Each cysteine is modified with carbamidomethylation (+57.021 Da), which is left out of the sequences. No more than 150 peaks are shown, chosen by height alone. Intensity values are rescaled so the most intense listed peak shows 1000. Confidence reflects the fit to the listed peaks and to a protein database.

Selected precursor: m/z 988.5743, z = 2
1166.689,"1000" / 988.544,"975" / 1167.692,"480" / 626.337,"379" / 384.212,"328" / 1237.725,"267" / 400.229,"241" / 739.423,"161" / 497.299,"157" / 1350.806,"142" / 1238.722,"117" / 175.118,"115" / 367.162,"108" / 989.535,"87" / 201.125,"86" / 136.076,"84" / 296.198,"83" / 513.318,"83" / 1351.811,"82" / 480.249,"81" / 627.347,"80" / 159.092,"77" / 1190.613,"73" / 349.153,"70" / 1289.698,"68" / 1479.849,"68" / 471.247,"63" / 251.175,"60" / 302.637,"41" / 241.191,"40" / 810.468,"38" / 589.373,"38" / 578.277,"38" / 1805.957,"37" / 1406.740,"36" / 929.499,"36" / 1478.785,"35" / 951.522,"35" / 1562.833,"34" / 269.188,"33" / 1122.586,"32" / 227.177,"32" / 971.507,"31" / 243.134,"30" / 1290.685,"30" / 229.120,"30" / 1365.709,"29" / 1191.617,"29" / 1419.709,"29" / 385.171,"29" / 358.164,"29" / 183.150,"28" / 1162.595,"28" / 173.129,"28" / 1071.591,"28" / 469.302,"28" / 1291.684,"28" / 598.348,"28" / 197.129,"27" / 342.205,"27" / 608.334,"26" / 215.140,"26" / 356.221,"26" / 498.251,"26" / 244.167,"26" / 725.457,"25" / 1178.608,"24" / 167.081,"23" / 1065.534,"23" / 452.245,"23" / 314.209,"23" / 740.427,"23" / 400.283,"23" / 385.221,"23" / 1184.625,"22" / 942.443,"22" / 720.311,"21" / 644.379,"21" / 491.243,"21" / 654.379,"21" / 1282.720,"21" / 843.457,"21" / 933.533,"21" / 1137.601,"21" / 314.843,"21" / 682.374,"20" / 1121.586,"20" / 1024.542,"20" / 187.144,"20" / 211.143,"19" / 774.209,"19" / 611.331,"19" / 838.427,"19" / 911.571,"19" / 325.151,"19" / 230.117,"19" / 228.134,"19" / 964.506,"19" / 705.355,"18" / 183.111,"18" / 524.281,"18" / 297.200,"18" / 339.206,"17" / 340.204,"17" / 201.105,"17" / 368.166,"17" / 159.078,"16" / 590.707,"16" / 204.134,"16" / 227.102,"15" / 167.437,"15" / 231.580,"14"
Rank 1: (ac)-LLDLELAPSASVVLLPAGR
Confidence: 0.99
Competing matches: none
Modified residues: acetylation on the N-terminus; Mass error: -0.7 ppm; Matched intensity: 56%; Source protein: UBX domain-containing protein 4 (UBXN4, Q92575); Protein positions: 380-398; Observed mass: 1975.134 Da
Assignments:
ion	m/z
y12	1166.689
y12 iso1	1167.692
b5	626.337
b3	384.212
y13	1237.725
y4	400.229
b6	739.423
b4	497.299
y14	1350.806
y13 iso1	1238.722
y1	175.118
internal-LD-CO	201.125
y5	513.318
y14 iso1	1351.811
y15	1479.849
internal-LDLE	471.247
b2-H2O	251.175
a2	241.191
b7	810.468
b2	269.188
internal-LL	227.177
internal-LE	243.134
internal-LD	229.120
internal-LP-CO	183.150
a4	469.302
a5	598.348
b5-H2O	608.334
internal-LE-CO	215.140
a3	356.221
y7	725.457
b6 iso1	740.427
internal-LP	211.143
y9	911.571
internal-SA	159.078

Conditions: The sample is from Homo sapiens. Sample conditions: strain: OVISE; material: cultured cells; genotype: ARID1A mutant with tet-inducible wild-type ARID1A; treatment: vehicle (DMSO); time: 96 h; medium: RPMI 1640 with 10% fetal calf serum. Digested with trypsin. The fragments were produced by HCD.